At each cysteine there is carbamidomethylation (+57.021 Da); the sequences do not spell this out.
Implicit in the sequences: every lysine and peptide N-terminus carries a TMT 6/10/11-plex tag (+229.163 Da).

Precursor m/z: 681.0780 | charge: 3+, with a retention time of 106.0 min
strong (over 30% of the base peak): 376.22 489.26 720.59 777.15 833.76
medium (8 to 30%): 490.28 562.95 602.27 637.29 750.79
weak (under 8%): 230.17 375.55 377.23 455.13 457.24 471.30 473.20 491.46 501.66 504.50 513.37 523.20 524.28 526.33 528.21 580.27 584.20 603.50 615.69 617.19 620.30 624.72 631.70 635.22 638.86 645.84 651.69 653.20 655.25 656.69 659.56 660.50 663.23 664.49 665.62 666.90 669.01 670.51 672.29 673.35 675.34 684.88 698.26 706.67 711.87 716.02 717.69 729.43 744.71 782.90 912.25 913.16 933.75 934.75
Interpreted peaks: 376.22 [y1+], 489.26 [y2+], 602.27 [y3+], 672.29 [y10++], 513.37 [b7++], 562.95 [b8++], 684.88 [b10++], 720.59 [b11++], 777.15 [b12++], 833.76 [b13++], 377.23 [y1+ iso1], 490.28 [y2+ iso1]
Candidate: EEPILTLVDEAIIK
Certainty: very high
Mods: only the fixed ones
Formula: C88[13C]8H163N17[15N]2O28
Theoretical neutral mass: 2040.2124 Da
Explained intensity: 72%
Order not fixed by the main ion series: E1-I4, L5-L7, D9-E10

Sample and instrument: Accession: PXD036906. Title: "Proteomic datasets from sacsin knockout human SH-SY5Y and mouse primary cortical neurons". Biological source: Mus musculus. Protease: trypsin. Fragmentation used: CID. Fragment m/z values are accurate only to about 0.5.